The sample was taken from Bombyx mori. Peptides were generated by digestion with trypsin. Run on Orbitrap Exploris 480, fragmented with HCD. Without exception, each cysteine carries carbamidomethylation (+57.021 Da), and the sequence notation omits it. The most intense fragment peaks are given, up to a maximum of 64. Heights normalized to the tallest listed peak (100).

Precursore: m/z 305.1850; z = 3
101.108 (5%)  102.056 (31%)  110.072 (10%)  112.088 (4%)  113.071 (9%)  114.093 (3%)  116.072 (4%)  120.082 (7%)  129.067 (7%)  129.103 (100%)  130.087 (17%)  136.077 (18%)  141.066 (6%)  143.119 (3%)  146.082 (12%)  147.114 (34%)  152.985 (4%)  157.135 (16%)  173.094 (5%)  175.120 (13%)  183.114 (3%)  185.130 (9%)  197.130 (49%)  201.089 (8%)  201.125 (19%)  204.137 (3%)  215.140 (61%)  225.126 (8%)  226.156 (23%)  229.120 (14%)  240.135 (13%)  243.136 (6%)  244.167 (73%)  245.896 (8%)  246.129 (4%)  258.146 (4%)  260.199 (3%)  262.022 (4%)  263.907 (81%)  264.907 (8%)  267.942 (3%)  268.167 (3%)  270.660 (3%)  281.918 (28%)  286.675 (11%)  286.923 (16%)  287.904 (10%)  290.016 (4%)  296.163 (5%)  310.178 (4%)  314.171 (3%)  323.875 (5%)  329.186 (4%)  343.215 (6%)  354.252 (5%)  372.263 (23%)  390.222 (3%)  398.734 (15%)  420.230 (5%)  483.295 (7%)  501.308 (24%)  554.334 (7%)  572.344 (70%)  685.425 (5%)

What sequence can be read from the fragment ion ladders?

Taking the precursor at m/z 305.1850 with its charge of 3+, we get a neutral mass of 912.533 Da.

Stepping through the y ions from the C-terminus, beginning from water plus a proton (19.018):
y1 147.114: +128.096 = K
y2 244.167: +97.053 = P
y3 372.263: +128.096 = K
y4 501.308: +129.045 = E
y5 572.344: +71.036 = A
y6 685.425: +113.081 = L/I
Last y ion to MH+: 228.12 = a gap that may be D + L/I, or E + V (this step gives no order)

What the steps support is <228.12>LAEKPK; they leave the rest open. Mass does not tell L from I, so L stands for either.

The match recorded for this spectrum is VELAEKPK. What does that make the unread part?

- VE: calculated 228.111, observed 228.12
Total: 912.528 Da calculated, 912.533 Da from the precursor.

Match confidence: confident, 99%
Fragment assignments: y1 = 147.114, y2 = 244.167, y3 = 372.263, y4 = 501.308, y5 = 572.344, y5++ = 286.675, y6 = 685.425, y6++ = 343.215, b2 = 229.120, y1-H2O = 129.103, y1-NH3 = 130.087, y2-H2O = 226.156, y3-H2O = 354.252, y4-H2O = 483.295, y5-H2O = 554.334, y7-H2O++ = 398.734, a2 = 201.125, int ELA-H2O = 296.163, int ELA = 314.171, int AEK = 329.186, imm K = 101.108, imm E = 102.056